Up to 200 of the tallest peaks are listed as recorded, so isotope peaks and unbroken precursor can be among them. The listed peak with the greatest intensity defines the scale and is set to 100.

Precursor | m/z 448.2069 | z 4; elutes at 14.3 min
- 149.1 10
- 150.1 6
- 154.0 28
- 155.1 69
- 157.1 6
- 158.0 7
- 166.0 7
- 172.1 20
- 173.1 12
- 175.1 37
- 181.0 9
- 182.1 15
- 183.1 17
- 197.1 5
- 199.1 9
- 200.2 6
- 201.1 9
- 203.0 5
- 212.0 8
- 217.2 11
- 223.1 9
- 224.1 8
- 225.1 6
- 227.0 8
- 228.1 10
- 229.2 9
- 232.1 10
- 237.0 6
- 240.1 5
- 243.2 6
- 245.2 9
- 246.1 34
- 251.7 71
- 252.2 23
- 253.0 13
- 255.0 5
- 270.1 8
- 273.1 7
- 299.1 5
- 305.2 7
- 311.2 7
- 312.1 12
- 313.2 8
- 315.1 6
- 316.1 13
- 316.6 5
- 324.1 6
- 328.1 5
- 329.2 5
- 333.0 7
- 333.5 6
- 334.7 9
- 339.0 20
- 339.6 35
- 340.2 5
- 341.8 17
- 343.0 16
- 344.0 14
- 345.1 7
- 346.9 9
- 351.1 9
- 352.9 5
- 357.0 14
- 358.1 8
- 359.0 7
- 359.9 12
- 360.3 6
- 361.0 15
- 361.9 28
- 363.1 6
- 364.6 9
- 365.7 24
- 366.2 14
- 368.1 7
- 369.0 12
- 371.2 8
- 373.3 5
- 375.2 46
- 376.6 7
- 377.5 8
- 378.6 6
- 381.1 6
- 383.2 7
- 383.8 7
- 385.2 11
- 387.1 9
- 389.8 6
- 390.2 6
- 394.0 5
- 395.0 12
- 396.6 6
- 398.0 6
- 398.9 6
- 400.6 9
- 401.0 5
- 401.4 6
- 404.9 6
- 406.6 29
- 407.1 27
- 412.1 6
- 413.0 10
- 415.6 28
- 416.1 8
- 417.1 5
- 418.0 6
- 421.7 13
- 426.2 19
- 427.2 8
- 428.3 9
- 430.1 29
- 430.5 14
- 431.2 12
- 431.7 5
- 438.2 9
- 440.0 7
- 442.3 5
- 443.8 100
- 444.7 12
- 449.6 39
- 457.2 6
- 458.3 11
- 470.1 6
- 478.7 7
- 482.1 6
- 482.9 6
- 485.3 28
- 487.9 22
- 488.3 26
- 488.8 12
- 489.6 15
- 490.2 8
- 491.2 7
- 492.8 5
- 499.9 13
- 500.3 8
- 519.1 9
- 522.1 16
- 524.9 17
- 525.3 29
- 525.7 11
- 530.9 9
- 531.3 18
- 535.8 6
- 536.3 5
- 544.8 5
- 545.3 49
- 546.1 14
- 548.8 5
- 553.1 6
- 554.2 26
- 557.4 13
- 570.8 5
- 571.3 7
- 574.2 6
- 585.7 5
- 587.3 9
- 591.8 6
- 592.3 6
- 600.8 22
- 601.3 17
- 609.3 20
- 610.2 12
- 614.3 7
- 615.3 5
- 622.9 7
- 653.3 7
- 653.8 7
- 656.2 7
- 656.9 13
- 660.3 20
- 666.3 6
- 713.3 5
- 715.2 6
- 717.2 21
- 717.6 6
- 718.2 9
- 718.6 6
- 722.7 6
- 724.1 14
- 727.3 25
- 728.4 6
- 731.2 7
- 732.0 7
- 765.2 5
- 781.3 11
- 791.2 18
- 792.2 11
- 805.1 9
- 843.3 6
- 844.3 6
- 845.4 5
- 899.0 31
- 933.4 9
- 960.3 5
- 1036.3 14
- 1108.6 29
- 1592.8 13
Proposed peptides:
1. QAEDESDREVEGGRGR (0.99)
Molecular formula: C68H112N26O31
Monoisotopic mass: 1788.7987 Da
Error: -0.1 ppm
Bonds covered: 8 of 15
Source protein: Translation initiation factor IF-2 (infB, P0A706)
Stretches of unproven order: Q1-E5, V10-E11, G12-R14
Peak annotations: a2 at 172.1; y1 at 175.1; b2-18 at 182.1; b2-17 at 183.1; y2 at 232.1; y5^2 at 251.7; b3-17 at 312.1; y9^3 at 339.6; y3-17 at 371.2; b4-18 at 426.2; y8^2 at 430.5; precursor-18^4 at 443.8; b9^2 at 530.9; a5 at 545.3; y11^2 at 609.3; b6 at 660.3

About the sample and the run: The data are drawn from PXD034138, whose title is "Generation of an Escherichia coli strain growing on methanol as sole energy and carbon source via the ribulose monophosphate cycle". The specimen is from Escherichia coli. The sample: material: cells. Digest: trypsin. MS used: Orbitrap Fusion Lumos. Expect fragment mass errors of up to 0.5 m/z.